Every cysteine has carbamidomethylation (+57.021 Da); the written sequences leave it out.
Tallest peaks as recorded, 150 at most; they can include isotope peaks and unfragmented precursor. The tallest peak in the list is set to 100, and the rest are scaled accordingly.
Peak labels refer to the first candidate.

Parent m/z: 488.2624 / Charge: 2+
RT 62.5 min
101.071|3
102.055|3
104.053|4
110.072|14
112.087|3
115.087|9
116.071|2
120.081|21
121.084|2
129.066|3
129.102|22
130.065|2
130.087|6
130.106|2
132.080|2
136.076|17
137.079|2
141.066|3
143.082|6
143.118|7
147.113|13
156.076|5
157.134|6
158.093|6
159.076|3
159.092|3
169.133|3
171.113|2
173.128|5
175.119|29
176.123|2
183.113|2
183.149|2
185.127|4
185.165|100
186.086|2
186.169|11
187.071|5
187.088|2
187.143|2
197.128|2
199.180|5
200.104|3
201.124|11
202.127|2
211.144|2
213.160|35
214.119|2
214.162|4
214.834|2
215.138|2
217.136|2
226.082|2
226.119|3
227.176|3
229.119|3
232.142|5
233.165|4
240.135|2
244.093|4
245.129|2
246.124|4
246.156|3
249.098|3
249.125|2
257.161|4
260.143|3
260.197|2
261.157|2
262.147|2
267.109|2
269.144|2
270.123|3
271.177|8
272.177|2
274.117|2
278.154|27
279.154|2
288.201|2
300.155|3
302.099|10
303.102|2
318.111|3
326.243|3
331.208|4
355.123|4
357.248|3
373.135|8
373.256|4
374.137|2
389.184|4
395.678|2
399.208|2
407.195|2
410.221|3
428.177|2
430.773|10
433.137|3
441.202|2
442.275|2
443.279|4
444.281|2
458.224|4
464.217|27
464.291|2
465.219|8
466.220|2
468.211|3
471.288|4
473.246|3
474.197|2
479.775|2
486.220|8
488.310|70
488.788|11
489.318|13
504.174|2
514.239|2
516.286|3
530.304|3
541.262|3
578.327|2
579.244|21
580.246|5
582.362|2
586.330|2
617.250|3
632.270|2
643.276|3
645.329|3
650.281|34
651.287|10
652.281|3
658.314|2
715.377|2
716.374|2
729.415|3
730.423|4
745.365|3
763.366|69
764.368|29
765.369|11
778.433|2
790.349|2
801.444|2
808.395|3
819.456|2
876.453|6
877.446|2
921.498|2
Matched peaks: y1 +K = 147.113, y2 +M = 278.154, y3 +E = 407.195, y4 +G = 464.217, y5 +D = 579.244, y6 +A = 650.281, y7 +L = 763.366, y8 +I = 876.453, b2 +VI = 213.160, b3 +L = 326.243, y1-H2O = 129.102, y1-NH3 = 130.087, y2-H2O = 260.143, y3-H2O = 389.184, y6-H2O = 632.270, a2 = 185.165, int(LA-CO) = 157.134, int(AD-CO) = 159.076, int(LA) = 185.127, int(AD) = 187.071, int(IL-CO) = 199.180, int(IL) = 227.176, int(ADG) = 244.093, int(LAD) = 300.155, int(DGE) = 302.099, int(GEM) = 318.111, int(ADGE) = 373.135, int(DGEM) = 433.137, imm E = 102.055, imm M = 104.053, y1-H2O isotope = 130.106, a2 isotope = 186.169, b2 isotope = 214.162, y2 isotope = 279.154, int(DGE) isotope = 303.102, int(ADGE) isotope = 374.137, y4 isotope = 465.219, y4 2nd isotope = 466.220, y5 isotope = 580.246, y6 isotope = 651.287, y7 isotope = 764.368, y7 2nd isotope = 765.369
Plausible peptides:
- VILADGEMK	99%
PTMs: none; Molecular formula: C42H74N10O14S; Calculated monoisotopic mass: 974.5107 Da; Precursor mass error: -0.4 ppm; Cleavages seen: 8 of 8; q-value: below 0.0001; Observed mass: 974.510 Da; Residues the ladder does not order: none

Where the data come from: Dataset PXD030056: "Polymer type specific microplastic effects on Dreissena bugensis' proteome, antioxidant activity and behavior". Sample species: Dreissena rostriformis bugensis. Sample details: material: digestive gland. The protease here was trypsin. Instrument | Q Exactive HF-X.